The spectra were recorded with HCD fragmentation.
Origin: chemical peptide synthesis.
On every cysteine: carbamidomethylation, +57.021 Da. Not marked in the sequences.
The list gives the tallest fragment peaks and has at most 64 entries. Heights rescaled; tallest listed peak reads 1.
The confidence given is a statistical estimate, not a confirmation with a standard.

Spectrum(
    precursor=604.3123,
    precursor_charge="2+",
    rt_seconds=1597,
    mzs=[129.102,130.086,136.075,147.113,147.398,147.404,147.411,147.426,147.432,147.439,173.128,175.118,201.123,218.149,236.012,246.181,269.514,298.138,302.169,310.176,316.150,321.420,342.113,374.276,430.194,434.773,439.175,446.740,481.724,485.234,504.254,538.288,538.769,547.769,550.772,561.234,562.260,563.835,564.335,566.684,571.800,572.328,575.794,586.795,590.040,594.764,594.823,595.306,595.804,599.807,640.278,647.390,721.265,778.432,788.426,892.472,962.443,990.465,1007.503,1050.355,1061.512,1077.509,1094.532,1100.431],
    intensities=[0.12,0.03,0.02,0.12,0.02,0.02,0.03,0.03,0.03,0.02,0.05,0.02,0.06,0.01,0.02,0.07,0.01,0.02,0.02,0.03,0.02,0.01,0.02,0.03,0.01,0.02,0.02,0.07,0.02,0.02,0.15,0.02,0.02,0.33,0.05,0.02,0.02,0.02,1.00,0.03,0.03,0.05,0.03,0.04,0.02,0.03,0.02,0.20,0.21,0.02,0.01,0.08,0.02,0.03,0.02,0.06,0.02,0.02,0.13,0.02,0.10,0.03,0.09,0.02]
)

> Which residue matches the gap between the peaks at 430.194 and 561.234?
The gap comes to 131.040. The residue that fits is methionine (M), residue mass 131.040.

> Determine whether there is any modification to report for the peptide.
The answer is no.

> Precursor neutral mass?
In daltons, 1206.610, from (m/z − 1.00728) × 2.

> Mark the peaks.
147.113 (y1 +K) | 246.181 (y2 +V) | 374.276 (y3 +K) | 647.390 (y5 +CL) | 778.432 (y6 +M) | 892.472 (y7 +N) | 446.740 (y7 2+) | 1007.503 (y8 +D) | 504.254 (y8 2+) | 1094.532 (y9 +S) | 547.769 (y9 2+) | 201.123 (b2 +LS) | 316.150 (b3 +D) | 430.194 (b4 +N) | 561.234 (b5 +M) | 721.265 (b6 +C) | 962.443 (b8 +LK) | 481.724 (b8 2+) | 1061.512 (b9 +V) | 129.102 (y1-H2O) | 130.086 (y1-NH3) | 990.465 (y8-NH3) | 1077.509 (y9-NH3) | 538.769 (y9-H2O 2+) | 298.138 (b3-H2O) | 173.128 (a2) | 595.306 (p-H2O 2+) | 595.804 (p-NH3 2+)

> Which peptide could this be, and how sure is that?
LSDNMCLKVK (confidence 0.99)

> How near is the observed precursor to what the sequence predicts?
Referenced to the computed m/z of 604.3123, the error is 0.0 ppm.

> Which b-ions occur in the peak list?
b2, b3, b4, b5, b6, b8 and b9.

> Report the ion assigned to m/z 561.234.
m/z 561.234 is due to b5, that is, the first 5 residues (LSDNM), charge 1+.

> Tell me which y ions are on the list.
y1, y2, y3, y5, y6, y7, y8 and y9.